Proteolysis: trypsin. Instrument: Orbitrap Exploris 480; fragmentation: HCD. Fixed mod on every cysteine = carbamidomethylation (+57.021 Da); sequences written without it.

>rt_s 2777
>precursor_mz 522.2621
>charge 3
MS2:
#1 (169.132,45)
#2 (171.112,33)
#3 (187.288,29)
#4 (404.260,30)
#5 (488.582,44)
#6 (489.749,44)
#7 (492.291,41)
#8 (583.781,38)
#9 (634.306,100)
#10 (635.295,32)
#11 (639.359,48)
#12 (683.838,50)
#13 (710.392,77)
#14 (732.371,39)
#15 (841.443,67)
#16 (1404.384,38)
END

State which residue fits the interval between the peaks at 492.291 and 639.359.
The separation is 147.068, consistent with phenylalanine (F) at residue mass 147.068.

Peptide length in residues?
14 residues.

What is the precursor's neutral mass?
The calculation (m/z − 1.00728) × 3 returns 1563.764 Da.

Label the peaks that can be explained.
ion	m/z
a(2)	171.112
y(13)+++	488.582
y(8)++	489.749
y(4)	492.291
y(10)++	583.781
y(11)++	634.306
y(5)	639.359
y(12)++	683.838
y(6)	710.392
y(13)++	732.371
y(7)	841.443

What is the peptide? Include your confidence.
TPVTGMHMAFGLFR [near certain, 99%]